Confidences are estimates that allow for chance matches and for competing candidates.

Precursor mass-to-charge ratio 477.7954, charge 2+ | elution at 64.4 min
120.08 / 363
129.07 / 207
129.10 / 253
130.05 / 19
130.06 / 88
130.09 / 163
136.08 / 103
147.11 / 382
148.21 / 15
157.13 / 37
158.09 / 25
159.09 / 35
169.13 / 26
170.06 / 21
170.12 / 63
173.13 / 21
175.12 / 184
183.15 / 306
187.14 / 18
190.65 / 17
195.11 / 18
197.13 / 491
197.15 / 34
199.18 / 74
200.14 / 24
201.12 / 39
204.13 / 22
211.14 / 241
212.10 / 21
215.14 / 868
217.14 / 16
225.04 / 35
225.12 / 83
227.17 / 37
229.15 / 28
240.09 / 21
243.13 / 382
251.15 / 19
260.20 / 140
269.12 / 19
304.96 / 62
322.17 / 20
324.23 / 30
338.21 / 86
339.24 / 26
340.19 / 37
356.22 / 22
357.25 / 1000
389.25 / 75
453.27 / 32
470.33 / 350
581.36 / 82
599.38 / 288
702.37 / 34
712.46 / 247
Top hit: EIIELPLK
Estimated confidence: very strong
Elemental formula: C45H79N9O13 | Calculated mass: 953.5797 Da | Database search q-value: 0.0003 | Protein match: ATPase family gene 2 protein homolog A (Afg2a, Q3UMC0) | Taxon: Mus musculus
Annotated peaks: y1 147.11, y2 260.20, y3 357.25, y4 470.33, y5 599.38, y6 712.46, b2 243.13, b3 356.22, y1-H2O 129.10, y1-NH3 130.09, y3-H2O 339.24, y5-H2O 581.36, b2-H2O 225.12, b3-H2O 338.21, a2 215.14, internal LP-CO 183.15, internal II-CO 199.18, internal LP 211.14, internal II 227.17, internal ELP-H2O 322.17, internal LPL 324.23, internal ELP 340.19, internal IELP 453.27

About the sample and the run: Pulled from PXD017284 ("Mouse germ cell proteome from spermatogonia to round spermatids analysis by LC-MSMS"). The specimen is from Mus musculus. Conditions of this sample: material: male germ cells; fraction: fraction 2. Proteins were proteolysed with trypsin. Note that the data were acquired on Q Exactive HF with HCD fragmentation.